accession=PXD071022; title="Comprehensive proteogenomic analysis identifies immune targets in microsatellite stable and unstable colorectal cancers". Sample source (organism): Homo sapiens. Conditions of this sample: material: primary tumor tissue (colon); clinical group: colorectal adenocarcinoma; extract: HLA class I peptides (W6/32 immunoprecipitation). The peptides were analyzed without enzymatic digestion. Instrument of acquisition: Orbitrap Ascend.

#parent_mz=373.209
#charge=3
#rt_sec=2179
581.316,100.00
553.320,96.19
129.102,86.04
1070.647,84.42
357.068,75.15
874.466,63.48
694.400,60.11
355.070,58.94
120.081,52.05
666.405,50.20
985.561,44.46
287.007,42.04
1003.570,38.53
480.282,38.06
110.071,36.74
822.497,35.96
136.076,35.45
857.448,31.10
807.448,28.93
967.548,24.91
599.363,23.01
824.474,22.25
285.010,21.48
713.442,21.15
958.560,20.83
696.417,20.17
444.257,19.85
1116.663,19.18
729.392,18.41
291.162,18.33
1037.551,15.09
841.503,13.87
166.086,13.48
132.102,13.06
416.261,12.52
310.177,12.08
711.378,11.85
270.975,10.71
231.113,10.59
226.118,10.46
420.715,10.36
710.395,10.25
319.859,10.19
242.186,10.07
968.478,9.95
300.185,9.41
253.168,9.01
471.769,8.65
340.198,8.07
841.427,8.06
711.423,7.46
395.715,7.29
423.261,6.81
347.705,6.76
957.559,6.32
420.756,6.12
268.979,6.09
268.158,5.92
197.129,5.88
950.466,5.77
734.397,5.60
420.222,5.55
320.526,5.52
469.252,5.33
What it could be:
  RSKLNPQQF (98%)
Molecular formula: C49H80N16O14 | Calculated mass: 1116.6040 Da | Intensity explained: 13% | Bond coverage: 4 of 8 | Source protein: Dolichyl-diphosphooligosaccharide--protein glycosyltransferase subunit STT3A (STT3A, P46977) | Organism: Homo sapiens | Observed mass: 1116.605 Da
Peaks accounted for: y1 at 166.09, b5 at 599.36, b5(2+) at 300.19, b6 at 696.42, b7 at 824.47, y7-17 at 857.45, b6-17(2+) at 340.20, b7-17 at 807.45, immonium F at 120.08